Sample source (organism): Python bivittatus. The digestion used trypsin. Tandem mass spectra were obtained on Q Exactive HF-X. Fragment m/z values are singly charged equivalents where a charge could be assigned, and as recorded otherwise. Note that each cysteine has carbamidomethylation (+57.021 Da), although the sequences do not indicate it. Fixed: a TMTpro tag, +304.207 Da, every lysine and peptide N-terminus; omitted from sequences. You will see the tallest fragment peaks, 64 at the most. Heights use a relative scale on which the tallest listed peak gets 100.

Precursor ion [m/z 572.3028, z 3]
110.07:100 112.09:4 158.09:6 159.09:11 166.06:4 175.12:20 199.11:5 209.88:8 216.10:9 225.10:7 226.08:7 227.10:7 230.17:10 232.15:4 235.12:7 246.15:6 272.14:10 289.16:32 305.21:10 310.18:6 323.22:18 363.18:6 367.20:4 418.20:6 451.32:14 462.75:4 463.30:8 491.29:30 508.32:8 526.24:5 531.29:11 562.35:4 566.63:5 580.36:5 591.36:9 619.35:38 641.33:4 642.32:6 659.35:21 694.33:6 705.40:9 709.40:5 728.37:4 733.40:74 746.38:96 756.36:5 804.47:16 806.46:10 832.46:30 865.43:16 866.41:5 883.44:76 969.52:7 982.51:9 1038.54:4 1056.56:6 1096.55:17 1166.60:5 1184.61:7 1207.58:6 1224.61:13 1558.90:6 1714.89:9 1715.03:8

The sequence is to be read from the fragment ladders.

The 3+ precursor at m/z 572.3028 corresponds to a neutral mass of 1713.887 Da.

The y series is read from the C-terminus and starts from water plus a proton (19.018):
y1 175.12: +156.10 = R
y2 289.16: +114.04 = N
y3 418.20: +129.04 = E
y4 531.29: +113.09 = L/I
y5 659.35: +128.06 = Q
y6 746.38: +87.03 = S
y7 883.44: +137.06 = H
y8 982.51: +99.07 = V
y9 1096.55: +114.04 = N
y10 1224.61: +128.06 = Q
From: last y ion; to: whole peptide (MH+); difference: 490.28 = W with the terminal +304.21

The b series goes from the N-terminus, and its starting value is a proton (1.007):
b1 491.29: +490.28 = W with the terminal +304.21
b2 619.35: +128.06 = Q
b3 733.40: +114.05 = N
b4 832.46: +99.06 = V
b5 969.52: +137.06 = H
b6 1056.56: +87.04 = S
b7 1184.61: +128.05 = Q

Spectrum assigned to WQNVHSQIENR (calc. 1713.887 Da). The masses do not tell L from I, so that choice is not read from the ladders.

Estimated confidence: secure
Annotation: y1 = 175.12, y2 = 289.16, y3 = 418.20, y4 = 531.29, y5 = 659.35, y6 = 746.38, y7 = 883.44, y8 = 982.51, y9 = 1096.55, y10 = 1224.61, b1 = 491.29, b2 = 619.35, b3 = 733.40, b4 = 832.46, b5 = 969.52, b6 = 1056.56, b7 = 1184.61, y1-NH3 = 158.09, y2-NH3 = 272.14, y5-H2O = 641.33, y5-NH3 = 642.32, y6-H2O = 728.37, y7-H2O = 865.43, y7-NH3 = 866.41, y10-NH3 = 1207.58, b6-H2O = 1038.54, b7-H2O = 1166.60, a1 = 463.30, a2 = 591.36, a3 = 705.40, a4 = 804.47, prec-NH3^3 = 566.63, prec = 1714.89, internal-SQ = 216.10, internal-HS = 225.10, imm. H = 110.07, imm. R-NH3 = 112.09, imm. W = 159.09, tag ion = 305.21